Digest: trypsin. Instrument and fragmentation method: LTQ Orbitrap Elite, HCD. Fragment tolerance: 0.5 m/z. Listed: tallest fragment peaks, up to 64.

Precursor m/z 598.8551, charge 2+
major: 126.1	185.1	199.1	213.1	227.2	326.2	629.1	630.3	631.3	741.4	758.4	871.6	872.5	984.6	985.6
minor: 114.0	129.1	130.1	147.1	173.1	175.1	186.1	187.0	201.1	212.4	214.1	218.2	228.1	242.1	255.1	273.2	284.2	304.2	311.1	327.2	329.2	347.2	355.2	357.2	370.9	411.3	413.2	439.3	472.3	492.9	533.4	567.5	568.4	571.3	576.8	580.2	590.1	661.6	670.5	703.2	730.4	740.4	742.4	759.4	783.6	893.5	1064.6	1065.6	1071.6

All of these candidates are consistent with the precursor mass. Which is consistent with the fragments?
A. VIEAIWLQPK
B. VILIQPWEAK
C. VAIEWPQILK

Final answer: B, VILIQPWEAK. Looking at matched b and y ions, we get 5 for A, 13 for B and 3 for C.

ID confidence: firm
Assigned peaks: y1+ +K 147.1, y2+ +A 218.2, y3+ +E 347.2, y4+ +W 533.4, y5+ +P 630.3, y6+ +Q 758.4, y7+ +I 871.6, y8+ +L 984.6, y8++ 492.9, b2+ +VI 213.1, b3+ +L 326.2, b4+ +I 439.3, b5+ +Q 567.5, y1-H2O+ 129.1, y2-NH3+ 201.1, y3-H2O+ 329.2, y6-H2O+ 740.4, y6-NH3+ 741.4, y6-H2O++ 370.9, a2+ 185.1, a4+ 411.3, y5+ isotope 631.3, y6-NH3+ isotope 742.4, y6+ isotope 759.4, y7+ isotope 872.5, y8+ isotope 985.6